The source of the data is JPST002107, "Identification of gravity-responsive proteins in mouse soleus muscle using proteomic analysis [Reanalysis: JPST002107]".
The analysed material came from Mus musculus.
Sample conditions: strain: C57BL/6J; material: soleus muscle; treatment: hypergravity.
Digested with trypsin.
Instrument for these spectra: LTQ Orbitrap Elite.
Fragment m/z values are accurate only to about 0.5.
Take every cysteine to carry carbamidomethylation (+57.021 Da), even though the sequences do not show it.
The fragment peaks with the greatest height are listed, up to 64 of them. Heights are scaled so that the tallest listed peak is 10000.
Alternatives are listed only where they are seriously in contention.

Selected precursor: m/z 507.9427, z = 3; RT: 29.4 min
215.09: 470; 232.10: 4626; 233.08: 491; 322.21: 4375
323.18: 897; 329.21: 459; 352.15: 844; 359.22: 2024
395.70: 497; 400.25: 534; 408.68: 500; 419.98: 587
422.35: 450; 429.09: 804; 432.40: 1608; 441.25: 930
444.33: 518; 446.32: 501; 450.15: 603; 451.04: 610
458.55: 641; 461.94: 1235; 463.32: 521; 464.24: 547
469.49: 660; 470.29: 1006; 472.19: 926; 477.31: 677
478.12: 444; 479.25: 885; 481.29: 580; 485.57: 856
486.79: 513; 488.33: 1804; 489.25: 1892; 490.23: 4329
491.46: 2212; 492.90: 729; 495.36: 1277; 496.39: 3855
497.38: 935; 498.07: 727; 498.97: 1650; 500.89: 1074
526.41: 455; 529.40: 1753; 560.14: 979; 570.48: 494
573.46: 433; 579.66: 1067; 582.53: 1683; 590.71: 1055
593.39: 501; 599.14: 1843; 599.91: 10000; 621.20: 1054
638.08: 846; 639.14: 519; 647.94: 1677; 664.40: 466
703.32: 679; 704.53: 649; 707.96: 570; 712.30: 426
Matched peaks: 359.22 [y3], 488.33 [b9-H2O²⁺], 529.40 [y5], 582.53 [b11²⁺], 647.94 [y12²⁺], 432.40 [y12³⁺], 461.94 [b8²⁺], 579.66 [y11²⁺], 472.19 [y4], 479.25 [b4]
Likeliest peptide: LNHNKLSDAGLPSR (0.99)
Modifications: none
Calculated monoisotopic mass: 1520.8059 Da
Bonds covered: 7 of 13
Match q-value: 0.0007
Species: Mus musculus
Order taken from the database: L1-N2, K5-D8, P12-R14